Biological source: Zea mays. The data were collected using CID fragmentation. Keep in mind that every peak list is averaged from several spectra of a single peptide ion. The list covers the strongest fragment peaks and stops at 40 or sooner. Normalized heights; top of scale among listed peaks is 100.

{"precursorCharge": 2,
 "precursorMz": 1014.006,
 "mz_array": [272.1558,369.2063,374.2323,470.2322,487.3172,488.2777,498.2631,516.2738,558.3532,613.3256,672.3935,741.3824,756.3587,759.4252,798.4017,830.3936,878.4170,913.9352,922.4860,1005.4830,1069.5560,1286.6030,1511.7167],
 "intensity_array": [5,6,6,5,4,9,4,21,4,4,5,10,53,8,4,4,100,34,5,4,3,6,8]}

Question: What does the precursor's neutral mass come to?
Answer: Result 2025.997 Da; calc: (m/z − 1.00728) × 2.

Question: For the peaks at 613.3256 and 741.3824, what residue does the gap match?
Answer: Measured gap 128.0568 versus residue mass 128.0586: a match to glutamine (Q).

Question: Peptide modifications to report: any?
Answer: The answer is yes: carbamidomethylation on C9.

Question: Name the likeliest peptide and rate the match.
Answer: SLAPFPQGC(cam)FYSNALGGLK - 0.99

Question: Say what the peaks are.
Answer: b3 at 272.1558 | b4 at 369.2063 | y4 at 374.2323 | int PFPQ at 470.2322 | y5 at 487.3172 | a5 at 488.2777 | b5-H2O at 498.2631 | b5 at 516.2738 | y6 at 558.3532 | b6 at 613.3256 | y7 at 672.3935 | b7 at 741.3824 | y14²⁺ at 756.3587 | y8 at 759.4252 | b8 at 798.4017 | y16²⁺ at 878.4170 | y17²⁺ at 913.9352 | y9 at 922.4860 | precursor-NH3²⁺ at 1005.4830 | y10 at 1069.5560 | y12 at 1286.6030 | y14 at 1511.7167

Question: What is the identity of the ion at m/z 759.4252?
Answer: m/z 759.4252 is y8: the last 8 residues (SNALGGLK), charge 1+.

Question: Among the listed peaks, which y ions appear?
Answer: y4, y5, y6, y7, y8, y9, y10, y12, y14, y16 and y17.

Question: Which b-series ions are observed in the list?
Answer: b3, b4, b5, b6, b7 and b8.